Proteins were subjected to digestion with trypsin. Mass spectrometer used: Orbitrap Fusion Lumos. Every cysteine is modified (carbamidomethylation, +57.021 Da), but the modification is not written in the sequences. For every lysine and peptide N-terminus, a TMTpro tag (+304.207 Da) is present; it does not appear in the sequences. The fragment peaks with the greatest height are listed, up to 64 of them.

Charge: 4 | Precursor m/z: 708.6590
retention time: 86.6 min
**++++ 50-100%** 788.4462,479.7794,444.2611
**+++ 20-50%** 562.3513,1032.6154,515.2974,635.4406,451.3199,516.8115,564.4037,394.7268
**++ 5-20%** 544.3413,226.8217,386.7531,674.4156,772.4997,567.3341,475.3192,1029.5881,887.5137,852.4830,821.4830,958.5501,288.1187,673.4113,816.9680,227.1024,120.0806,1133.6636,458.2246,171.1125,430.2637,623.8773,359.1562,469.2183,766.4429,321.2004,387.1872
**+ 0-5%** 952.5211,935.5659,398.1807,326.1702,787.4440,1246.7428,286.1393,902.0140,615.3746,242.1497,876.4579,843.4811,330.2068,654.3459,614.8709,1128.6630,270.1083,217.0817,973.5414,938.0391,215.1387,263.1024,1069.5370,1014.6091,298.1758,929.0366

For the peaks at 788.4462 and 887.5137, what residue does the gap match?
The gap is 99.0675, which matches valine (V), residue mass 99.0684.

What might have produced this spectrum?
GISPEVAAVATDAVLTPYHAIK
Estimated probability: 0.99
Lower-ranked matches: none found

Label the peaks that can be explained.
internal VA at 171.1125, internal LT at 215.1387, internal TD at 217.0817, internal PE at 227.1024, internal VAA at 242.1497, internal ATD-H2O at 270.1083, internal DAV at 286.1393, internal ATD at 288.1187, internal ISP at 298.1758, internal PEV at 326.1702, internal ATDA at 359.1562, y4++ at 386.7531, internal VATD at 387.1872, internal PYH at 398.1807, y1 at 451.3199, internal PYHA at 469.2183, b2 at 475.3192, y6++ at 516.8115, b3-H2O at 544.3413, b3 at 562.3513, y2 at 564.4037, y7++ at 567.3341, y8-H2O++ at 614.8709, y8-H2O++ isotope at 615.3746, y8++ at 623.8773, y3 at 635.4406, y9++ at 673.4113, y11++ at 766.4429, y4 at 772.4997, b5 at 788.4462, y12++ at 816.9680, y13-H2O++ at 843.4811, y13++ at 852.4830, b6 at 887.5137, y14++ at 902.0140, y5 at 935.5659, b7 at 958.5501, b8 at 1029.5881, y6 at 1032.6154, b9 at 1128.6630, y7 at 1133.6636, y8 at 1246.7428